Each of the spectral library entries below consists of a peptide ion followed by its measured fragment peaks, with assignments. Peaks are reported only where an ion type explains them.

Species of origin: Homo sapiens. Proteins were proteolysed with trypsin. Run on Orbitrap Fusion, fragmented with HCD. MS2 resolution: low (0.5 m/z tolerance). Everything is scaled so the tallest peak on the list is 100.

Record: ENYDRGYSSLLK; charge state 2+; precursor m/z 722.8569
Ion at 129.14, int. 44 y1-H2O;
Ion at 136.13, int. 9 imm(Y);
Ion at 147.12, int. 68 y1;
Ion at 242.19, int. 10 y2-H2O;
Ion at 244.16, int. 8 b2;
Ion at 260.25, int. 40 y2;
Ion at 440.86, int. 6 b7-H2O 2+;
Ion at 460.38, int. 7 y4;
Ion at 462.43, int. 15 y8 2+;
Ion at 658.58, int. 27 y11 2+;
Ion at 713.85, int. 82 parent-H2O 2+;
Ion at 898.43, int. 8 b7;
Ion at 1054.50, int. 25 b9-H2O;
Ion at 1072.53, int. 43 b9;
Ion at 1073.53, int. 20 b9 isotope;
Ion at 1167.61, int. 17 b10-H2O;
Ion at 1184.72, int. 30 y10-NH3;
Ion at 1185.62, int. 100 b10;
Ion at 1186.59, int. 41 b10 isotope;
Ion at 1298.73, int. 61 b11;
Ion at 1299.70, int. 29 b11 isotope;
Ion at 1315.70, int. 7 y11
Reliability: firm, 99%

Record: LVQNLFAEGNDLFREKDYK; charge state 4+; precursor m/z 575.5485
Ion at 120.23, int. 34 imm(F);
Ion at 129.15, int. 21 y1-H2O;
Ion at 147.09, int. 12 y1;
Ion at 185.17, int. 23 a2;
Ion at 213.22, int. 8 b2;
Ion at 310.22, int. 47 y2;
Ion at 455.29, int. 30 b4;
Ion at 456.34, int. 11 b4 isotope;
Ion at 568.40, int. 34 b5;
Ion at 693.10, int. 66 y11 2+;
Ion at 757.65, int. 56 y12 2+;
Ion at 784.12, int. 18 y13-H2O 2+;
Ion at 793.16, int. 100 y13 2+;
Ion at 866.77, int. 31 y14 2+
Reliability: firm, 99%

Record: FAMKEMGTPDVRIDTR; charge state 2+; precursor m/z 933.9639
Ion at 175.12, int. 6 y1;
Ion at 219.18, int. 5 b2;
Ion at 258.23, int. 3 y2-H2O;
Ion at 276.23, int. 100 y2;
Ion at 478.28, int. 2 b4;
Ion at 589.46, int. 3 b5-H2O;
Ion at 607.37, int. 7 b5;
Ion at 608.37, int. 3 b5 isotope;
Ion at 631.00, int. 5 y11 2+;
Ion at 695.58, int. 3 y12 2+;
Ion at 738.50, int. 4 b6;
Ion at 759.58, int. 27 y6 or y13 2+;
Ion at 825.23, int. 7 y14 2+;
Ion at 896.43, int. 7 b8;
Ion at 925.30, int. 29 parent-H2O 2+;
Ion at 1108.56, int. 10 b10;
Ion at 1109.60, int. 6 b10 isotope;
Ion at 1112.64, int. 5 y10-NH3;
Ion at 1129.71, int. 4 y10;
Ion at 1242.69, int. 2 y11-H2O;
Ion at 1243.68, int. 4 y11-NH3;
Ion at 1244.73, int. 3 y11-NH3 isotope;
Ion at 1260.73, int. 3 y11;
Ion at 1372.79, int. 3 y12-NH3;
Ion at 1373.79, int. 3 y12-NH3 isotope;
Ion at 1591.85, int. 32 b14;
Ion at 1592.84, int. 31 b14 isotope
Reliability: firm, 99%

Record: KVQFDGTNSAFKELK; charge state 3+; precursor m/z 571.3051
Ion at 129.11, int. 100 y1-H2O;
Ion at 147.11, int. 35 y1;
Ion at 195.14, int. 11 y3 2+;
Ion at 200.18, int. 12 a2;
Ion at 211.10, int. 10 b2-NH3;
Ion at 228.21, int. 18 b2;
Ion at 260.21, int. 33 y2;
Ion at 356.27, int. 15 b3;
Ion at 365.89, int. 11 y10 3+;
Ion at 371.18, int. 19 y3-H2O;
Ion at 389.27, int. 15 y3;
Ion at 411.89, int. 14 y7 2+;
Ion at 480.46, int. 15 b9-H2O 2+;
Ion at 489.43, int. 11 b9 2+;
Ion at 565.59, int. 61 parent-H2O 3+;
Ion at 664.44, int. 39 y5;
Ion at 675.35, int. 16 b6;
Ion at 678.70, int. 16 y12 2+;
Ion at 735.30, int. 35 y6;
Ion at 758.38, int. 21 b7-H2O;
Ion at 776.44, int. 26 b7;
Ion at 822.56, int. 31 y7;
Ion at 823.56, int. 15 y7 isotope;
Ion at 890.59, int. 16 b8;
Ion at 936.55, int. 14 y8;
Ion at 959.48, int. 5 b9-H2O;
Ion at 1048.57, int. 5 b10;
Ion at 1049.53, int. 4 b10 isotope;
Ion at 1094.61, int. 5 y10;
Ion at 1195.59, int. 5 b11;
Ion at 1196.61, int. 4 b11 isotope;
Ion at 1209.60, int. 11 y11;
Ion at 1210.65, int. 8 y11 isotope;
Ion at 1356.78, int. 5 y12;
Ion at 1357.84, int. 4 y12 isotope
Reliability: firm, 99%